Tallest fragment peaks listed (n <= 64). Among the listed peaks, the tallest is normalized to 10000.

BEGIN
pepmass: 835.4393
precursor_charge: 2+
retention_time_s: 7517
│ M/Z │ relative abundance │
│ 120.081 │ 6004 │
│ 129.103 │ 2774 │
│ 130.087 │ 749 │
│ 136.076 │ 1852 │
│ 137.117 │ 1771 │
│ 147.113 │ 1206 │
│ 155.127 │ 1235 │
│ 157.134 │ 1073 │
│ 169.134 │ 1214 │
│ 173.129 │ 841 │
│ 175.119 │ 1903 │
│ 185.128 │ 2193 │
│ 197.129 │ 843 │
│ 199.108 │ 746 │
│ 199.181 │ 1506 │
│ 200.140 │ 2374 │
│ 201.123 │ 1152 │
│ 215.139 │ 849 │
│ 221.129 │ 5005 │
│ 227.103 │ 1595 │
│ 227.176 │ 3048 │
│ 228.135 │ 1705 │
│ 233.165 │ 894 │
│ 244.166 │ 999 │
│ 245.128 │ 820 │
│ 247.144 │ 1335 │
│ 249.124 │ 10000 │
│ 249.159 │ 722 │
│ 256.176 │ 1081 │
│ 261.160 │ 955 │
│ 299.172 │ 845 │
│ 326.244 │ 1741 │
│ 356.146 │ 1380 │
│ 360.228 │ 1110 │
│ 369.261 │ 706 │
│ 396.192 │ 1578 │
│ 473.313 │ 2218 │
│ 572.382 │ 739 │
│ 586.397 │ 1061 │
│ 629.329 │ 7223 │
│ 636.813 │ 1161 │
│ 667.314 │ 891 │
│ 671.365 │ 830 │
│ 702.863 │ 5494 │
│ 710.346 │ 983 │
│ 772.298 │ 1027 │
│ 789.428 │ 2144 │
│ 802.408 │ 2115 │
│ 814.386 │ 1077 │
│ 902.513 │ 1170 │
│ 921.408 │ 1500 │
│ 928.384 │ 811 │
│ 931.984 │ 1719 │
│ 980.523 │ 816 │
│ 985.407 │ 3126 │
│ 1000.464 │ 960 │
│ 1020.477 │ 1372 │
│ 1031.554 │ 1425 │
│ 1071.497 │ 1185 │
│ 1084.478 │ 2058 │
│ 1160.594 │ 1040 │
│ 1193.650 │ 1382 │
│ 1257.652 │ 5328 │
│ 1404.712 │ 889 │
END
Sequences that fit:
- LIVFIVGGVSM(+15.99)SEM(+15.99)R, probability 0.99
PTMs: oxidation on M11 and oxidation on M14
Formula: C73H124N18O22S2
Theoretical neutral mass: 1668.8579 Da
Cleavages seen: 8 of 14
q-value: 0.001
From protein: Protein ROP (Rop, Q07327)
Protein positions: 545-559
Measured neutral mass: 1668.864 Da
Order taken from the database: G8-V9, S10-M14
Assigned peaks: 120.08 (imm. F) | 175.12 (y(1)) | 199.18 (a(2)) | 227.18 (b(2)) | 326.24 (b(3)) | 360.23 (int IVF) | 473.31 (b(4)) | 586.40 (b(5)) | 772.30 (y(6)) | 921.41 (y(9)-CH4SO) | 928.38 (y(8)) | 985.41 (y(9)) | 1020.48 (y(10)-CH4SO) | 1084.48 (y(10))

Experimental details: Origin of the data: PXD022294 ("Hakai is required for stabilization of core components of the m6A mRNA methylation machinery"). The sample under study is from Drosophila melanogaster. Sample details: strain: S2R+; material: cells; silac mix: Hakai knockdown (heavy) vs lacZ control knockdown (light), forward. Cleaved with trypsin. MS2 spectra: HCD, acquired on Q Exactive Plus.